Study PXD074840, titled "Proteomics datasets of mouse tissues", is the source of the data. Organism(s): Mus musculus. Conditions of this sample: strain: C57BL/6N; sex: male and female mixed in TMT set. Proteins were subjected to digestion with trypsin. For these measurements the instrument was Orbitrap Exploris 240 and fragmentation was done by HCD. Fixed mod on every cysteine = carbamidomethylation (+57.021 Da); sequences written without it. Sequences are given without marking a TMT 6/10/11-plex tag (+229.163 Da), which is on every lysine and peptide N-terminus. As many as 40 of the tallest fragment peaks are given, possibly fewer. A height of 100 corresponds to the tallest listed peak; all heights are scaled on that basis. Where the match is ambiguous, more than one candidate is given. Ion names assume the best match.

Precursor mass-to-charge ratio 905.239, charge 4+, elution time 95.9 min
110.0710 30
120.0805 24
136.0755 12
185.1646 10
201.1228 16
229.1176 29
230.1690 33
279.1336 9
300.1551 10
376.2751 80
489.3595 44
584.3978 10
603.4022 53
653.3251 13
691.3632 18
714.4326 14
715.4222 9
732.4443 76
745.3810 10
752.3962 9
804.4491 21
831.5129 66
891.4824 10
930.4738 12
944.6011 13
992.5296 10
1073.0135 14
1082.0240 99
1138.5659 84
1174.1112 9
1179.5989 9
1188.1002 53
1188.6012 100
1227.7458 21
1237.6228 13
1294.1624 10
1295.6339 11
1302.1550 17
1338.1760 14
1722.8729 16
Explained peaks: y1 +K = 376.2751, y2 +L = 489.3595, y3 +N = 603.4022, y4 +E = 732.4443, y5 +V = 831.5129, y6 +I = 944.6011, b4 = 691.3632, b5 +L = 804.4491, b6 +S = 891.4824, b7 +T = 992.5296, b10 +STD = 1295.6339, b15 = 1722.8729, b16^2 +H = 930.4738, b19^2 +STD = 1082.0240, b20^2 +L = 1138.5659, b21^2 +V = 1188.1002, b23^2 +VE = 1302.1550, y4-H2O = 714.4326, y4-NH3 = 715.4222, b19-H2O^2 = 1073.0135, int. LS = 201.1228, int. DL = 229.1176, int. VEA = 300.1551, immonium H = 110.0710, whole tag = 230.1690, b21^2 13C = 1188.6012
Proposed sequence: TLSCLSTSTDAASVVHSTDLVVEAIVENLK
Probability: 99%
Elemental formula: C150[13C]8H267N37[15N]2O54S; Monoisotopic mass: 3616.9275 Da; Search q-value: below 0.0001; Protein's organism: Mus musculus; Observed mass: 3616.927 Da